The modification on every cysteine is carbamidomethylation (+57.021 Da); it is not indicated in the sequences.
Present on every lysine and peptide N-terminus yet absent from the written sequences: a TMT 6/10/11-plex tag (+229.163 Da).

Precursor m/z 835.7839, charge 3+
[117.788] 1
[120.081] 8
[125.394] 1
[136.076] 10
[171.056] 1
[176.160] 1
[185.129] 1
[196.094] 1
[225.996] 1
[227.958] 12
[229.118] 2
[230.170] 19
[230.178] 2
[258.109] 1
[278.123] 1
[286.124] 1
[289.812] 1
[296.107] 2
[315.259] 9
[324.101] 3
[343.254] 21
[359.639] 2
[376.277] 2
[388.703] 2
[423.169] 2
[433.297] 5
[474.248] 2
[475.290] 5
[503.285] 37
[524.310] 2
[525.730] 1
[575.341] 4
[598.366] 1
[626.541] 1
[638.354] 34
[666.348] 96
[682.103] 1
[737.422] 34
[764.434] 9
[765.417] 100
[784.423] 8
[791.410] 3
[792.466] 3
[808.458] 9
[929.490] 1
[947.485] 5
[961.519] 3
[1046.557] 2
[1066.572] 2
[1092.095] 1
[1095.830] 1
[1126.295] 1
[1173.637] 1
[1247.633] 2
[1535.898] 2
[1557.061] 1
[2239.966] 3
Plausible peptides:
- FFPYYVSNILAGIDNEGK: highly likely
Modified residues: only the fixed ones
Theoretical neutral mass: 2504.3357 Da
Precursor mass error: -2.3 ppm
Matched intensity: 14%
Bond coverage: 9 of 17
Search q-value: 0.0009
Species: Drosophila melanogaster
Measured neutral mass: 2504.330 Da
Order not shown by the fragments: F1-F2, P3-Y4, S7-N8, I9-A11, G12-I13, D14-E16
Assigned peaks: 376.277 is y1, 433.297 is y2, 791.410 is y5, 961.519 is y7, 524.310 is b2, 784.423 is b4, 947.485 is b5, 1046.557 is b6, 1247.633 is b8, 929.490 is b5-H2O, 120.081 is imm. F, 136.076 is imm. Y, 230.170 is tag ion

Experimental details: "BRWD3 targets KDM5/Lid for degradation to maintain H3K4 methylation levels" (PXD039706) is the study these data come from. Species: Drosophila melanogaster. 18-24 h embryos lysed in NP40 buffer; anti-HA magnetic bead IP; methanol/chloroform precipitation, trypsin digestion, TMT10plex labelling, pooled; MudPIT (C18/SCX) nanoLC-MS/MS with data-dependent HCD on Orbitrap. Sample details: material: embryos; time: 18-24 h after egg laying; extract: anti-HA immunoprecipitation; mixed conditions: BRWD3-HA IP and Oregon-R control IP, 3 replicates each. Enzyme used for proteolysis: trypsin. Acquisition: HCD on Orbitrap Fusion.